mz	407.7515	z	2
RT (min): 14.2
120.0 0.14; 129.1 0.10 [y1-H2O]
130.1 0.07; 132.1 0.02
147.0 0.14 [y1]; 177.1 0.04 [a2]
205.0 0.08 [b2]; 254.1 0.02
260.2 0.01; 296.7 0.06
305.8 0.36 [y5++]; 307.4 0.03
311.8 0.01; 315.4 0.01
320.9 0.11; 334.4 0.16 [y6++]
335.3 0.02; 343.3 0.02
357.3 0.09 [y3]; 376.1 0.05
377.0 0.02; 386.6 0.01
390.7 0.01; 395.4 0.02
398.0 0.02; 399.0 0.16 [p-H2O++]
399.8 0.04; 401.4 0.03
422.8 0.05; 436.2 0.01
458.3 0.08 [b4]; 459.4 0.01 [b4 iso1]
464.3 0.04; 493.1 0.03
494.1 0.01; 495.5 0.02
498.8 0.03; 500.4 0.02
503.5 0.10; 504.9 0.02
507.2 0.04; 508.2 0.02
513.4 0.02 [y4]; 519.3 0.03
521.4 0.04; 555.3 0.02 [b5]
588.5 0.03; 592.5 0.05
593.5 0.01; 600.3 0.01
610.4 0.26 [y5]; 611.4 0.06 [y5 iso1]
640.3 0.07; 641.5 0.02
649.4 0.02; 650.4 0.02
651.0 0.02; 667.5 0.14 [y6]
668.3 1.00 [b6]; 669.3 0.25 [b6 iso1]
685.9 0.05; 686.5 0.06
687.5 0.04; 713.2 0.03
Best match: FGPRPIK - 99%
Chemical formula: C39H63N11O8
Precursor mass error: +2.9 ppm
Matched intensity: 65%
Cleavages seen: 6 of 6
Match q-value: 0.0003
Protein's organism: Akkermansia muciniphila
Order not fixed by the main ion series: none

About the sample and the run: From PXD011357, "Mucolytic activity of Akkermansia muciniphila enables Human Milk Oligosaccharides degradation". This sample is of Akkermansia muciniphila ATCC BAA-835 origin. Sample conditions: strain: Muc T (ATCC BAA-835); material: cells; genotype: wild type; medium: basal medium with 0.5% purified mucin; time: 15 h. Peptides were produced with trypsin as the protease. Fragmentation: CID; instrument: LTQ Orbitrap. Expect fragment mass errors of up to 0.5 m/z.